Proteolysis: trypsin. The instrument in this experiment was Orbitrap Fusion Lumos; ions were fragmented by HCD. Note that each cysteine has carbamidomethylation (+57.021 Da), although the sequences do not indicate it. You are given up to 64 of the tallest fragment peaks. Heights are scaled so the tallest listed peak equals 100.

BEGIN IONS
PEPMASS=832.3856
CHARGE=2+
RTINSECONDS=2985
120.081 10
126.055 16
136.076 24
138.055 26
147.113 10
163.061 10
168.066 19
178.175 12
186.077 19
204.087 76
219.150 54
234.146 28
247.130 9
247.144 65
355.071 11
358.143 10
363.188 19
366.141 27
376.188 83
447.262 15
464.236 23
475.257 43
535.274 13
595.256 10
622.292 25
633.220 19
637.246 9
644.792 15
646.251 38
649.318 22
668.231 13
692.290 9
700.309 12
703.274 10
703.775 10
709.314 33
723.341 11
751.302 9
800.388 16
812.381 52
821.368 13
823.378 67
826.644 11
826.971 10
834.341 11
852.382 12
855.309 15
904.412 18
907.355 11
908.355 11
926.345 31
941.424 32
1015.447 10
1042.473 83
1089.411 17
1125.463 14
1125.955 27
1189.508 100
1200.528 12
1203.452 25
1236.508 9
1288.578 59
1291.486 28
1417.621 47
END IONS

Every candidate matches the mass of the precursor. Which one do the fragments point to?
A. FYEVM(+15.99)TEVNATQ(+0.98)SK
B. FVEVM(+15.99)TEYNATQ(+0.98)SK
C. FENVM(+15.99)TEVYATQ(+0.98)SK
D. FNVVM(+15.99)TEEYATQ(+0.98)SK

Which one? B, FVEVM(+15.99)TEYNATQ(+0.98)SK. In terms of matched b and y ions, the counts are 8 for A, 23 for B, 6 for C and 6 for D.

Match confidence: 99%
Peak assignments: 120.081 (immonium F); 136.076 (immonium Y); 147.113 (y(1)); 219.150 (a(2)); 234.146 (y(2)); 247.144 (b(2)); 363.188 (y(3)); 376.188 (b(3)); 447.262 (a(4)); 464.236 (y(4)); 475.257 (b(4)); 535.274 (y(5)); 595.256 (y(10)(2+)); 622.292 (b(5)); 644.792 (y(11)(2+)); 649.318 (y(6)); 700.309 (y(12)-H2O(2+)); 709.314 (y(12)(2+)); 723.341 (b(6)); 800.388 (precursor-CH4SO(2+)); 812.381 (y(7)); 823.378 (precursor-H2O(2+)); 852.382 (b(7)); 941.424 (y(8)); 1015.447 (b(8)); 1042.473 (y(9)); 1189.508 (y(10)); 1200.528 (b(10)); 1288.578 (y(11)); 1417.621 (y(12))